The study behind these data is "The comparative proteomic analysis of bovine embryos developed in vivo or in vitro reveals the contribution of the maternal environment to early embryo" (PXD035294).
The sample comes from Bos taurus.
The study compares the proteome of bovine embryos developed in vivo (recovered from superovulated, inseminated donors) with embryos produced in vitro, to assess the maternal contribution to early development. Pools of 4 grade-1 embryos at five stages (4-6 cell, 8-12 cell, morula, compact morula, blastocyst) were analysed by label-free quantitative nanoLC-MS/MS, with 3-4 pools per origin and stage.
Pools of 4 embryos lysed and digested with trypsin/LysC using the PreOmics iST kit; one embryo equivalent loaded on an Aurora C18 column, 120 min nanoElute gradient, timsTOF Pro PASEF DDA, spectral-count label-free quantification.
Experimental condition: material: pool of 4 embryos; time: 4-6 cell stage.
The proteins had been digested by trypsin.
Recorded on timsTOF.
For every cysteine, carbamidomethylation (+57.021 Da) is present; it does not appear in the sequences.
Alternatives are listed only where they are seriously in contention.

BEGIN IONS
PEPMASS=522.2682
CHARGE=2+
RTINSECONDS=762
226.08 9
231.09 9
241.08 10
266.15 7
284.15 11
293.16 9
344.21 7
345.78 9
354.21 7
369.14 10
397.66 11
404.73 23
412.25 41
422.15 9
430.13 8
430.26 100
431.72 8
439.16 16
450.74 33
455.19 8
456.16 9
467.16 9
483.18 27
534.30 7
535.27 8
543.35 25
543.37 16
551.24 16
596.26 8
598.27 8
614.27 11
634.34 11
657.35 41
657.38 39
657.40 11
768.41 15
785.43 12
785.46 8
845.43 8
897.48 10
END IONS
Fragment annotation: 231.09: a2+ | 241.08: b2-H2O+ | 266.15: int. PVS-H2O | 284.15: int. PVS | 369.14: b3-H2O+ | 412.25: y4-H2O+ | 430.26: y4+ | 483.18: b4-H2O+ | 543.35: y5+ | 596.26: b5-H2O+ | 614.27: b5+ | 657.38: y6+ | 768.41: y7-NH3+ | 785.43: y7+
Top candidate: EEQNIPVSK
Certainty: 99%
Modified residues: none; Theoretical neutral mass: 1042.5295 Da